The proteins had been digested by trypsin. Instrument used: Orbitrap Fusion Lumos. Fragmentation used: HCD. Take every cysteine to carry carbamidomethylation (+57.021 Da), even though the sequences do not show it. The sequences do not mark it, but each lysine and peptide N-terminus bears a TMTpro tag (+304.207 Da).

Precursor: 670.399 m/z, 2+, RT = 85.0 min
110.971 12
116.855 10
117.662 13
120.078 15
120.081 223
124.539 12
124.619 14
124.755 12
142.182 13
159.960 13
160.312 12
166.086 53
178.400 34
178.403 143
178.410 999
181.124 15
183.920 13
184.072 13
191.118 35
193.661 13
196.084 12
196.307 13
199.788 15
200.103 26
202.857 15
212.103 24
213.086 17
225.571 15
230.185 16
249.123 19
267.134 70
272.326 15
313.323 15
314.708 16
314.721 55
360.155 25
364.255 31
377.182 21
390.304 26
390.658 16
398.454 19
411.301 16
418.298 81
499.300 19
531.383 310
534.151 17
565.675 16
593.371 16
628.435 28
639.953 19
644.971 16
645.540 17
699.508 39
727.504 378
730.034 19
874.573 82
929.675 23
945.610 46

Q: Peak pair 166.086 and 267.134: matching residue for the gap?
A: Gap 101.048: threonine (T), residue mass 101.048.

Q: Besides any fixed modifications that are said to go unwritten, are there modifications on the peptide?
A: The answer is no.

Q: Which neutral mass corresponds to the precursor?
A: 1338.783 Da, from (m/z − 1.00728) × 2.

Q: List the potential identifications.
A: LLPVFAQTF
ID confidence: 0.99

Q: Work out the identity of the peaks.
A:
y1	166.086
y2	267.134
b1	418.298
b2	531.383
b3	628.435
b4	727.504
b5	874.573
b6	945.610
y2-H2O	249.123
y3-H2O	377.182
a1	390.304
a4	699.508
AQ internal	200.103
imm(F)	120.081

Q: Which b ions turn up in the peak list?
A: b1, b2, b3, b4, b5 and b6.

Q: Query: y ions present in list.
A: y1 and y2.

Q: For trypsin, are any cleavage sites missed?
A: None were missed.

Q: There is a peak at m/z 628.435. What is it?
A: m/z 628.435 = b3; the first 3 residues (LLP), charge 1+.